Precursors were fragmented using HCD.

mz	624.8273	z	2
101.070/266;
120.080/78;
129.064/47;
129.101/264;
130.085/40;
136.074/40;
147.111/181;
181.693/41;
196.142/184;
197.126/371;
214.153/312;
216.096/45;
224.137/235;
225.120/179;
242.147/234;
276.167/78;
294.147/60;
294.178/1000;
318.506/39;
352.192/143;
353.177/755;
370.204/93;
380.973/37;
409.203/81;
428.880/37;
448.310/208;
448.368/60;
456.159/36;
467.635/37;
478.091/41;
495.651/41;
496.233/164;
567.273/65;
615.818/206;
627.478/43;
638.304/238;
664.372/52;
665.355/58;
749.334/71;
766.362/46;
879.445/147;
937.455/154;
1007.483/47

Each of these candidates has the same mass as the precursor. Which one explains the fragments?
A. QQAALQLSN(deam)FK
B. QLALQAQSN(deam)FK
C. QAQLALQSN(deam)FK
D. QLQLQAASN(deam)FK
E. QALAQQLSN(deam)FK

Select D (QLQLQAASN(deam)FK). Looking at matched b and y ions, we get 4 for A, 5 for B, 4 for C, 10 for D and 4 for E.

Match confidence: very high
Fragment ions: 294.18 = y2, 353.18 = b3-NH3, 214.15 = a2, 101.07 = a1, 129.10 = y1-H2O, 638.30 = y6, 224.14 = b2-H2O, 242.15 = b2, 615.82 = parent-H2O++, 147.11 = y1, 225.12 = b2-NH3, 496.23 = y4, 937.46 = b9-H2O, 879.45 = y8, 352.19 = b3-H2O, 370.20 = b3, 409.20 = y3, 276.17 = y2-H2O, 120.08 = Imm-F, 749.33 = y7-NH3, 567.27 = y5, 665.36 = b6-NH3, 664.37 = b6-H2O, 766.36 = y7, 130.09 = y1-NH3